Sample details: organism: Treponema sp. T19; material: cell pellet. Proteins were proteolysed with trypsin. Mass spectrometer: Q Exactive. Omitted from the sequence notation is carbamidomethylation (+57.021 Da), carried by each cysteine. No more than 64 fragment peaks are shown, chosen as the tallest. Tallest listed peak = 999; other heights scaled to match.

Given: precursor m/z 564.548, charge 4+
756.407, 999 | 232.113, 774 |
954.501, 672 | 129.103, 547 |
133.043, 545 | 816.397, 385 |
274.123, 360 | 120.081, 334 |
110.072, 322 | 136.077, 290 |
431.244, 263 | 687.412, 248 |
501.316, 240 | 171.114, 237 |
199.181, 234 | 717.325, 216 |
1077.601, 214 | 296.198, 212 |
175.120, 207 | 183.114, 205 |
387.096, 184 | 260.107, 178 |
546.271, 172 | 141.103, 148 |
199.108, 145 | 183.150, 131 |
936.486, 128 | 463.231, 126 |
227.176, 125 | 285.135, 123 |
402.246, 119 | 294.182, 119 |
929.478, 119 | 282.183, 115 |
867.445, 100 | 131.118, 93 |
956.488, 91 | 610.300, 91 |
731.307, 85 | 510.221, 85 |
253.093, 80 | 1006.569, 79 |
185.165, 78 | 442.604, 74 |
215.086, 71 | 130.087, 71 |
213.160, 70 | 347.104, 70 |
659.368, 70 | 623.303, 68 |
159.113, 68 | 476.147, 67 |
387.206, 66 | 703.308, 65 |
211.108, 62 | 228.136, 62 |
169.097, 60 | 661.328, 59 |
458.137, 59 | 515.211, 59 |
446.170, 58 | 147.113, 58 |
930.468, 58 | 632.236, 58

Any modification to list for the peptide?
No.

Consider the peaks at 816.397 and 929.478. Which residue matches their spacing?
The two peaks differ by 113.081; this matches leucine or isoleucine (L/I), residue mass 113.084.

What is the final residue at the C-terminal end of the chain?
K, lysine.

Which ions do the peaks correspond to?
* 147.11 = y1
* 294.18 = y2
* 431.24 = y3
* 546.27 = y4
* 756.41 = y6
* 954.50 = y8
* 717.33 = b6
* 816.40 = b7
* 929.48 = b8
* 129.10 = y1-18
* 130.09 = y1-17
* 936.49 = y8-18
* 347.10 = internal CDA
* 387.21 = internal IIC
* 446.17 = internal CDAV
* 463.23 = internal PLDH
* 476.15 = internal ECDA
* 610.30 = internal PLDHF
* 661.33 = internal PTPLDH
* 110.07 = Imm-H
* 120.08 = Imm-F
* 133.04 = Imm-C(cam)

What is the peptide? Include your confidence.
IKECDAVIICVPTPLDHFK
Reliability: high